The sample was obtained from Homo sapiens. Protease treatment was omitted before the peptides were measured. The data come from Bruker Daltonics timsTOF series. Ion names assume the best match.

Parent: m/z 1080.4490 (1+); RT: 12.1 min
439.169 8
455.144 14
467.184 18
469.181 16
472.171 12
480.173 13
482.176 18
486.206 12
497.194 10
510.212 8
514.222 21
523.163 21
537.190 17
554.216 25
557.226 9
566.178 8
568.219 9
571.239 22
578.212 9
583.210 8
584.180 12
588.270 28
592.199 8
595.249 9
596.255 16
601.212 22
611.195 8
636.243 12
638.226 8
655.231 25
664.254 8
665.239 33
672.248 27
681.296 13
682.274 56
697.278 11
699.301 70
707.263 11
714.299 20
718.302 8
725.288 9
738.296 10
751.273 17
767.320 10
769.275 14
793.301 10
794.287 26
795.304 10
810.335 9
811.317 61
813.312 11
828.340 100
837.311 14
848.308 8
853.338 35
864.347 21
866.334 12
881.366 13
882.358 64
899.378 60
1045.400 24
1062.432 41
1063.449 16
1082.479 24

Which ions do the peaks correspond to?
510.212  y4
681.296  y6 +NG
738.296  y7 +G
853.338  y8 +D
514.222  b5
571.239  b6 +G
699.301  b7 +Q
828.340  b8 +E
899.378  b9 +A
664.254  y6-NH3
497.194  b5-NH3
554.216  b6-NH3
682.274  b7-NH3
810.335  b8-H2O
811.317  b8-NH3
881.366  b9-H2O
882.358  b9-NH3
1062.432  precursor-H2O
1063.449  precursor-NH3

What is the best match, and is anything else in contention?
NLDGNGQEAY
Assignment confidence: very strong, 99%